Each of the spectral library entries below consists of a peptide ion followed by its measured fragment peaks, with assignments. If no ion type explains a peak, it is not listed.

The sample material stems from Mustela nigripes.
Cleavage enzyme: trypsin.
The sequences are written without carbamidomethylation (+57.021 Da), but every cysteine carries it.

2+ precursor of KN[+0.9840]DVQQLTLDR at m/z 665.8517
> (175.119,42) y1
> (200.139,9) int(VQ-CO)
> (226.119,12) b2-H2O
> (228.135,100) int(VQ)
> (244.130,15) b2
> (359.156,6) b3
> (386.204,8) y3-NH3
> (403.231,6) y3
> (504.278,16) y4
> (617.364,21) y5
> (656.842,10) p-H2O^2
> (657.341,23) p-NH3^2
> (745.418,27) y6
> (856.449,7) y7-NH3
> (873.481,30) y7
> (972.550,30) y8
> (1087.574,55) y9
> (1184.594,6) y10-H2O
> (1185.582,10) y10-NH3
> (1202.603,96) y10
Conf.: very high

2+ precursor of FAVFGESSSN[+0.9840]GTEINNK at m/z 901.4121
> (191.119,37) a2
> (205.098,10) int(FG)
> (219.113,100) b2
> (261.156,10) y2
> (318.183,44) b3
> (334.140,12) int(FGE)
> (358.171,14) y3-NH3
> (375.200,28) y3
> (488.282,17) y4
> (718.376,13) y6
> (775.397,48) y7
> (873.395,26) y8-NH3
> (890.424,45) y8
> (977.455,38) y9
> (1064.478,27) y10
> (1151.517,49) y11
> (1280.575,17) y12
> (1337.570,66) y13
> (1484.658,33) y14
Conf.: very high

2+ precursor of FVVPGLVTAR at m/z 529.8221
> (171.113,12) int(GL)
> (175.119,12) y1
> (183.113,8) int(VT-H2O)
> (201.123,19) int(VT)
> (219.149,53) a2
> (247.144,41) b2
> (254.150,6) int(VPG)
> (268.165,6) int(PGL)
> (357.219,25) y7^2
> (446.272,7) y4
> (616.376,37) y6
> (713.430,100) y7
> (812.498,16) y8
Conf.: very high